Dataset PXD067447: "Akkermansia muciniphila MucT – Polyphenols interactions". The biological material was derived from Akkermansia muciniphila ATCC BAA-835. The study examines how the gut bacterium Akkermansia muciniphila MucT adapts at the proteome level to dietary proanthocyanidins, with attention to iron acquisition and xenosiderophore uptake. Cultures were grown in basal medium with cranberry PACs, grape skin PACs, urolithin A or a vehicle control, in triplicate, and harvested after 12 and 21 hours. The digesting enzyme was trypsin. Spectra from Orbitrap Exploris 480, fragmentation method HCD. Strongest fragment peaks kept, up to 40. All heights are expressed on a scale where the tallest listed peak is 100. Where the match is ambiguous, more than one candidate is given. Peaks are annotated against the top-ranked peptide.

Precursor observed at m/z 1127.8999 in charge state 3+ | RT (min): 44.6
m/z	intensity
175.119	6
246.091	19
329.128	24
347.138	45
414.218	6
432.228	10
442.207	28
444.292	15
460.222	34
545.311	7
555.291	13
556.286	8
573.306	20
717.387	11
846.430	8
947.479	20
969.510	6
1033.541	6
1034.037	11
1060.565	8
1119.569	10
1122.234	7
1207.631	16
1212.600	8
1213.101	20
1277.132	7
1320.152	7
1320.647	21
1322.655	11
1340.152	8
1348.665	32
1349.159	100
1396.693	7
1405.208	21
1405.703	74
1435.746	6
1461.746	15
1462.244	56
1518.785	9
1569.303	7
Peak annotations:
| m/z | ion |
|---|---|
| 175.119 | y(1) +R |
| 444.292 | y(4) +VVA |
| 717.387 | y(7) +SAD |
| 846.430 | y(8) +E |
| 947.479 | y(9) +T |
| 1060.565 | y(10) +L |
| 1207.631 | y(11) +F |
| 1322.655 | y(12) +D |
| 1435.746 | y(13) +I |
| 1033.541 | y(19)²⁺ |
| 1119.569 | y(21)²⁺ +GD |
| 1212.600 | y(22)²⁺ +W |
| 1320.152 | y(24)²⁺ +SQ |
| 1348.665 | y(25)²⁺ +G |
| 1405.208 | y(26)²⁺ +I |
| 1461.746 | y(27)²⁺ +I |
| 246.091 | b(2) +MN |
| 347.138 | b(3) +T |
| 460.222 | b(4) +I |
| 573.306 | b(5) +I |
| 1340.152 | y(25)-NH3²⁺ |
| 1396.693 | y(26)-NH3²⁺ |
| 329.128 | b(3)-H2O |
| 442.207 | b(4)-H2O |
| 555.291 | b(5)-H2O |
| 556.286 | b(5)-NH3 |
| 432.228 | a(4) |
| 545.311 | a(5) |
| 1122.234 | parent-NH3³⁺ |
| 1034.037 | y(19)²⁺ M+1 |
| 1213.101 | y(22)²⁺ M+1 |
| 1349.159 | y(25)²⁺ M+1 |
Putative IDs:
1. MNTIIIGSQWGDEGKGKMIDFLTESADVVAR 0.99
Elemental formula: C147H237N39O48S2
Calculated mass: 3380.6745 Da
Species: Akkermansia muciniphila
Order not fixed by the main ion series: M1-N2, S8-Q9, G11-D12, E13-M18, S25-D27, V28-A30